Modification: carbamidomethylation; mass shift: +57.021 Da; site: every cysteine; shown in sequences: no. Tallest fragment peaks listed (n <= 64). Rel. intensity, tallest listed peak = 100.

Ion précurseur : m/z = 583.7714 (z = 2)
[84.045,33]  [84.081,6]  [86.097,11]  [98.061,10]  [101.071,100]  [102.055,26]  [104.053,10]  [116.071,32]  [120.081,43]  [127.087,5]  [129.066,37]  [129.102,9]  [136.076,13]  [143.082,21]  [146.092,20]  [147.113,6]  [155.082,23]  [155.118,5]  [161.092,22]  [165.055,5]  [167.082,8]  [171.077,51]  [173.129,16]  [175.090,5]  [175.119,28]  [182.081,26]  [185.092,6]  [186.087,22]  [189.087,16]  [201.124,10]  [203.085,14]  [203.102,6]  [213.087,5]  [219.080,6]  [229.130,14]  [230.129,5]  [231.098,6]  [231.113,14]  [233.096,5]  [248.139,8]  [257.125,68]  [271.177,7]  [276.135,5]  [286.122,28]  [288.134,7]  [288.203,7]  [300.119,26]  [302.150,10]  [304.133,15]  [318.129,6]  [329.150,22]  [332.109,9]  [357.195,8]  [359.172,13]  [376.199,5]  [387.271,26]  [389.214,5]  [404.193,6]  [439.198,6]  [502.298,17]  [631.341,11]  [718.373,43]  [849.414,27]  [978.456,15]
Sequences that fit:
1. STEMSEDVIR (0.99)
Calculated mass: 1165.5285 Da
Share of listed intensity explained: 36%
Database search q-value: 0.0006
Species: Staphylococcus aureus
Observed mass: 1165.528 Da
Specificity: one end was not made by the enzyme
Assigned peaks:
171.08 → b2-H2O
718.37 → y6
84.05 → imm. E-H2O
175.12 → y1
849.41 → y7
387.27 → y3
300.12 → b3-H2O
102.06 → imm. E
161.09 → a2
502.30 → y4
189.09 → b2
978.46 → y8
631.34 → y5
86.10 → imm. L/I
104.05 → imm. M
332.11 → int SED
271.18 → y2-NH3
288.20 → y2
318.13 → b3

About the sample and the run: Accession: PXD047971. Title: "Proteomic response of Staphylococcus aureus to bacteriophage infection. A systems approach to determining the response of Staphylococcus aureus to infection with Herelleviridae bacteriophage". Organism: Staphylococcus aureus. The study asks how a phage-resistant clinical Staphylococcus aureus strain of sequence type 239 responds to infection with a Herelleviridae phage. Exponential cultures were either infected with phage vB_SauM-515A1 at MOI 10 or left uninfected for 30 min, in three biological replicates, and analysed by proteomics alongside transcriptomics. The digest was prepared with trypsin. Mass spectrometer: Q Exactive HF.